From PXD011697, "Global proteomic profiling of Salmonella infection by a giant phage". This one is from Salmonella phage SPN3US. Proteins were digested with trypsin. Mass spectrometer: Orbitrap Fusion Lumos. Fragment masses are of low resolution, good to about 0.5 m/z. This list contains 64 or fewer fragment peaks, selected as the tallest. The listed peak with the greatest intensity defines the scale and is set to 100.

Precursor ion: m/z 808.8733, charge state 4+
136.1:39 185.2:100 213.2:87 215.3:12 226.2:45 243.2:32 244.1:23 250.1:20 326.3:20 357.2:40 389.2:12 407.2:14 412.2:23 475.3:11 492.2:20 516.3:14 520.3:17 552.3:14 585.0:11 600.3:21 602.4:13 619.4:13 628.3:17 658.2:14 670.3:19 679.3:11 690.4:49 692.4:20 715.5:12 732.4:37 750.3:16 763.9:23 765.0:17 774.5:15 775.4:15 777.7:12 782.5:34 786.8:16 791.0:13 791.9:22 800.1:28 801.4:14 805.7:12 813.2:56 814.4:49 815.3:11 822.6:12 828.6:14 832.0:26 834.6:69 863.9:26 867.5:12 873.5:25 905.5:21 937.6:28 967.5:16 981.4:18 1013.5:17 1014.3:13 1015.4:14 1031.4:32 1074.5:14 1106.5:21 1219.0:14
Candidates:
1. LVIENYPQGESEMVTM[+31.9898]PNHPNKPEM[+15.9949]GSR, probability 0.35
Neutral mass: 3231.464 Da
Peak identities: Imm-Y at 136.1, a2 at 185.2, b2 at 213.2, b3 at 326.3, y9++ at 516.3, b5-NH3 at 552.3, y10++ at 585.0, y12++ at 690.4, y6 at 692.4, b6 at 732.4, y14++ at 822.6, y22+++ at 834.6, y16++ at 937.6, y9-H2O at 1013.5, y9-H2O 13C at 1014.3, y9 at 1031.4